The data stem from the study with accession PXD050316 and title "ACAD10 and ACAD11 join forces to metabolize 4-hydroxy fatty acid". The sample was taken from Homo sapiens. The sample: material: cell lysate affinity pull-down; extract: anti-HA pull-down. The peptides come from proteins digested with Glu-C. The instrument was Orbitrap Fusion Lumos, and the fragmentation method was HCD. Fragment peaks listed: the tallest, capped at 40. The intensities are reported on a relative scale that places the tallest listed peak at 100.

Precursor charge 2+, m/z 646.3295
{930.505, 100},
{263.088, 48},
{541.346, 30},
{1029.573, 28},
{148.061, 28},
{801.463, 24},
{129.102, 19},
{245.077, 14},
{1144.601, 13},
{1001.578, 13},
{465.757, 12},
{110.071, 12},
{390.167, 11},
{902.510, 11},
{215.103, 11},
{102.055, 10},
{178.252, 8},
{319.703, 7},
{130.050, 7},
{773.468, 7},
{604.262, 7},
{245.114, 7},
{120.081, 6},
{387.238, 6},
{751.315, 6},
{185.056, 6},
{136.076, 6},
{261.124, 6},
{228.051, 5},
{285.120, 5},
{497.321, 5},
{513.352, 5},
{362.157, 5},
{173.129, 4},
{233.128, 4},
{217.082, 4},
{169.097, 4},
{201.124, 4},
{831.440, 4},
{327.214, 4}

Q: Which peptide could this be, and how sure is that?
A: VARLTPYEVDE
Estimated confidence: very high

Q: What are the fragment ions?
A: y1 = 148.06, y2 = 263.09, y3 = 362.16, y6 = 751.32, b3 = 327.21, b5 = 541.35, b6^2 = 319.70, b7 = 801.46, b8 = 930.51, b8^2 = 465.76, b9 = 1029.57, b10 = 1144.60, y1-H2O = 130.05, y2-H2O = 245.08, a5 = 513.35, a7 = 773.47, a8 = 902.51, a9 = 1001.58, internal VD = 215.10, internal PY-CO = 233.13, internal PY = 261.12, internal PYE = 390.17, internal PYEVD = 604.26, Imm-E = 102.06, Imm-Y = 136.08

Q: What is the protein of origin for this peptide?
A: Probable ATP-dependent RNA helicase DDX17 (DDX17, Q92841), residues 141 to 151.

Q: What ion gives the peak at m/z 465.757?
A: mz=465.757; ion=b8^2; description=the first 8 residues (VARLTPYE), charge 2+